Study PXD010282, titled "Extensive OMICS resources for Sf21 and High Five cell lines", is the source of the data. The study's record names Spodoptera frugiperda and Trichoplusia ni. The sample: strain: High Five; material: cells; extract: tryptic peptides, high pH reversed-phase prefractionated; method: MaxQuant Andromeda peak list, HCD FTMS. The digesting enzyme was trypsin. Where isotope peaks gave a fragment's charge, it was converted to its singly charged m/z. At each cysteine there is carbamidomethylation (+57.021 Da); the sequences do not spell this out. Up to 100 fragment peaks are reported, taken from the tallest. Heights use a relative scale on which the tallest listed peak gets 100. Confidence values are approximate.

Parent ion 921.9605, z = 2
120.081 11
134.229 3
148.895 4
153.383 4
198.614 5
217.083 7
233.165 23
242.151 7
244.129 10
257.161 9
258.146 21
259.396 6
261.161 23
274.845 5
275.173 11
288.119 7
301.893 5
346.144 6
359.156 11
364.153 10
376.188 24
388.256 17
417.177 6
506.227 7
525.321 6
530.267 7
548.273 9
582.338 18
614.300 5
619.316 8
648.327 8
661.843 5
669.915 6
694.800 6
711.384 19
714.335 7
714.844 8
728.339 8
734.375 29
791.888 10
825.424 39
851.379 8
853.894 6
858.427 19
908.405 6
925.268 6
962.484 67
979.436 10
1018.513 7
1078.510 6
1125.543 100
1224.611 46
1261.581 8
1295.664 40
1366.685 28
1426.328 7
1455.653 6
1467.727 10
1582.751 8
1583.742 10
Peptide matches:
- LFDTAAVYHNEGHLQK - 0.99
PTMs: none | Precursor mass error: +0.2 ppm | Bond coverage: 13 of 15 | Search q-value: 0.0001 | Source protein: Uncharacterized protein LOC113495977 (LOC113495977, A0A7E5VRM7) | Protein positions: 52-67 | Order not fixed by the main ion series: L1-F2, Q15-K16
Peak labels: Imm-F = 120.081; int(DT) = 217.083; a2 = 233.165; int(LQ) = 242.151; int(TAA) = 244.129; y2-H2O = 257.161; y2-NH3 = 258.146; b2 = 261.161; y2 = 275.173; int(DTA) = 288.119; int(FDT-H2O) = 346.144; int(DTAA) = 359.156; int(FDT) = 364.153; b3 = 376.188; y3 = 388.256; y4 = 525.321; b5-H2O = 530.267; b5 = 548.273; y5 = 582.338; b6 = 619.316; y11(2+) = 648.327; y6 = 711.384; b13(2+) = 728.339; y13(2+) = 734.375; y14(2+) = 791.888; y7 = 825.424; y8 = 962.484; b9 = 1018.513; y9 = 1125.543; y10 = 1224.611; b11 = 1261.581; y11 = 1295.664; y12 = 1366.685; b13 = 1455.653; y13 = 1467.727; y14 = 1582.751; y14 M+1 = 1583.742